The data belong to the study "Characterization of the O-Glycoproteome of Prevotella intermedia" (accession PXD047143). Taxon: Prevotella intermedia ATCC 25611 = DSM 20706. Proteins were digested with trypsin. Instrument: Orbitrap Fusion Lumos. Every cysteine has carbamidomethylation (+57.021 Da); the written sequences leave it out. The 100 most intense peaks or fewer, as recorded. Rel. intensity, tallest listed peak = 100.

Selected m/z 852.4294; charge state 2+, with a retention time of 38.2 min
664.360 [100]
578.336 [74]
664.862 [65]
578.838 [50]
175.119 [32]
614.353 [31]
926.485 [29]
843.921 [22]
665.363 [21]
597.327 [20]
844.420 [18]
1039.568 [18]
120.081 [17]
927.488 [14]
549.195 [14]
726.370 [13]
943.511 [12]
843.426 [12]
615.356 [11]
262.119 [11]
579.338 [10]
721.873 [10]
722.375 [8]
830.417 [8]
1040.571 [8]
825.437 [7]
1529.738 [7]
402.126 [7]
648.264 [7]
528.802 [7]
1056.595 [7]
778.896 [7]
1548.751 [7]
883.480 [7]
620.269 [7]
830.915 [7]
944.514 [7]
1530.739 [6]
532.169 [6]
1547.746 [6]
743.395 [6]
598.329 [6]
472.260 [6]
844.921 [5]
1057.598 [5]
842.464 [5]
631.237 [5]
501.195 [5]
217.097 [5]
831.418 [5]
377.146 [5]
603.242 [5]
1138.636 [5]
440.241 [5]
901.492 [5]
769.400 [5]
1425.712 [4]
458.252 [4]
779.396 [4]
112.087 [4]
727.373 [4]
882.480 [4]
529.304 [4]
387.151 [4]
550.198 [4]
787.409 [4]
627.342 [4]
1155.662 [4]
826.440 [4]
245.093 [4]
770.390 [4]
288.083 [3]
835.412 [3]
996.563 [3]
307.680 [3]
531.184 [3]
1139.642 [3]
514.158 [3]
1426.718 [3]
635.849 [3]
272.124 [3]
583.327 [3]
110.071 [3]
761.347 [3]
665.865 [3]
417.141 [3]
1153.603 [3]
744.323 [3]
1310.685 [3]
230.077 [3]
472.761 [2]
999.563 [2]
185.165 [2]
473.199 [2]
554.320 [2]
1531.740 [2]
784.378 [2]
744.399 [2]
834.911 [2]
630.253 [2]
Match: no reliable match
Measured neutral mass: 1702.844 Da